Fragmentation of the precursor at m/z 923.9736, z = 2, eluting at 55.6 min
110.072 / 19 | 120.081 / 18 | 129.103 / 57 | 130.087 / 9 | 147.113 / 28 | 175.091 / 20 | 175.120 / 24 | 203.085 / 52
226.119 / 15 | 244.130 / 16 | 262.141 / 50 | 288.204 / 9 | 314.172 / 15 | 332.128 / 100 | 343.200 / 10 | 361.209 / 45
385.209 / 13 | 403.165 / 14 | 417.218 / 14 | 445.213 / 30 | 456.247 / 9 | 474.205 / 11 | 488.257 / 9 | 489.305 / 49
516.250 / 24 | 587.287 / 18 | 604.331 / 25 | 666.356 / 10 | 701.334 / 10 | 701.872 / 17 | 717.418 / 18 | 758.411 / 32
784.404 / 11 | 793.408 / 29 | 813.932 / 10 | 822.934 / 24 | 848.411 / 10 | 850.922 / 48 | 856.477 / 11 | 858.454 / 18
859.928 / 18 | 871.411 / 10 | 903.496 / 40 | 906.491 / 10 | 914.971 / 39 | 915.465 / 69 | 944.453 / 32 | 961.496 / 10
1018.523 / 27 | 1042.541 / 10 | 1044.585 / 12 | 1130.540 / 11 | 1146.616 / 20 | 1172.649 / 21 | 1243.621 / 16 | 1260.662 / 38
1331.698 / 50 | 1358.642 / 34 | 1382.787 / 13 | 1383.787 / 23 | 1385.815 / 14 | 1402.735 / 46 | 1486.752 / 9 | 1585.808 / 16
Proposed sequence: MAELAANKDWLDKVDK
Conf.: 0.99
Modified residues: none | Calculated monoisotopic mass: 1845.9295 Da | Precursor error: +1.7 ppm | Explained intensity: 82% | Backbone bonds with an ion: 15 of 15 | Protein: Spectrin beta chain, non-erythrocytic 2 (SPTBN2, O15020) | Position in protein: 1323-1338 | Observed mass: 1845.933 Da | Order not fixed by the main ion series: none
Labelled peaks: y1 at 147.113; y2 at 262.141; y3 at 361.209; y4 at 489.305; y5 at 604.331; y6 at 717.418; y7 at 903.496; y8 at 1018.523; y9 at 1146.616; y10 at 1260.662; y11 at 1331.698; y11 2+ at 666.356; y12 at 1402.735; y12 2+ at 701.872; y13 2+ at 758.411; y14 2+ at 822.934; y15 2+ at 858.454; b2 at 203.085; b3 at 332.128; b4 at 445.213; b5 at 516.250; b6 at 587.287; b7 at 701.334; b9 at 944.453; b10 at 1130.540; b11 at 1243.621; b12 at 1358.642; b13 at 1486.752; b14 at 1585.808; b14 2+ at 793.408; b15 2+ at 850.922; y1-H2O at 129.103; y1-NH3 at 130.087; y2-H2O at 244.130; y3-H2O at 343.200; y14-H2O 2+ at 813.932; b14-H2O 2+ at 784.404; a2 at 175.091; a4 at 417.218; a5 at 488.257; precursor-H2O 2+ at 914.971; precursor-NH3 2+ at 915.465; int(AEL) at 314.172; int(AELA) at 385.209

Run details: Sample organism: Homo sapiens. Fragment ions were generated by HCD.